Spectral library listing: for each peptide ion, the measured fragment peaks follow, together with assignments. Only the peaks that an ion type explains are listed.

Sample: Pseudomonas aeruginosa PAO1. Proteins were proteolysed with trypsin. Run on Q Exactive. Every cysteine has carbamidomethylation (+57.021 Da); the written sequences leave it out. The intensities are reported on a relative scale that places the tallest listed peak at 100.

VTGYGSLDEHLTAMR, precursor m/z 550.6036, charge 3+
mass=159.077;height=11 internal TG
mass=173.128;height=100 a2
mass=175.119;height=72 y1
mass=183.112;height=22 b2-18
mass=193.097;height=70 internal GY-28
mass=201.123;height=58 b2
mass=221.090;height=25 internal GY
mass=240.134;height=32 b3-18
mass=251.150;height=13 internal HL
mass=267.108;height=12 internal EH
mass=278.113;height=16 internal GYG
mass=306.158;height=7 y2
mass=364.695;height=23 y6^2
mass=377.194;height=30 y3
mass=420.216;height=8 y7-18^2
mass=429.219;height=11 y7^2
mass=478.244;height=82 y4
mass=486.730;height=12 y8^2
mass=543.275;height=19 y9^2
mass=586.788;height=26 b11^2
mass=591.327;height=85 y5
mass=606.295;height=13 y11-18^2
mass=615.300;height=72 y11^2
mass=696.832;height=24 y12^2
mass=725.342;height=24 y13^2
mass=725.841;height=25 y13^2 iso1
mass=728.385;height=72 y6
mass=857.424;height=59 y7
mass=972.454;height=82 y8
mass=1085.537;height=34 y9
mass=1229.591;height=39 y11
Confidence: very high, 99%

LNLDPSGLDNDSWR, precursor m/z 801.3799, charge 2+
mass=157.097;height=1 internal PS-28
mass=175.119;height=6 y1
mass=185.093;height=5 internal PS
mass=200.139;height=9 a2
mass=211.107;height=13 b2-17
mass=213.086;height=1 internal DP
mass=224.102;height=1 internal PSG-18
mass=228.134;height=72 b2
mass=229.117;height=2 internal LD
mass=242.113;height=1 internal PSG
mass=324.191;height=3 b3-17
mass=341.217;height=6 b3
mass=343.160;height=8 internal NLD
mass=355.198;height=1 internal PSGL
mass=361.196;height=1 y2
mass=373.172;height=1 internal SGLD
mass=439.218;height=5 b4-17
mass=448.229;height=15 y3
mass=456.245;height=9 b4
mass=470.224;height=3 internal PSGLD
mass=563.258;height=2 y4
mass=564.758;height=2 y10-18^2
mass=573.761;height=16 y10^2
mass=677.298;height=16 y5
mass=792.325;height=12 y6
mass=905.406;height=5 y7
mass=962.432;height=13 y8
mass=1049.463;height=15 y9
mass=1129.494;height=7 y10-17
mass=1146.514;height=100 y10
mass=1244.516;height=1 y11-17
mass=1261.546;height=13 y11
mass=1374.630;height=6 y12
Confidence: very high, 99%

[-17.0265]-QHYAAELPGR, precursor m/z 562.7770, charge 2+
mass=175.118;height=54 y1
mass=221.103;height=63 a2
mass=249.097;height=100 b2
mass=412.161;height=56 b3
mass=442.273;height=22 y4
mass=571.317;height=18 y5
mass=713.390;height=27 y7
Confidence: very high, 99%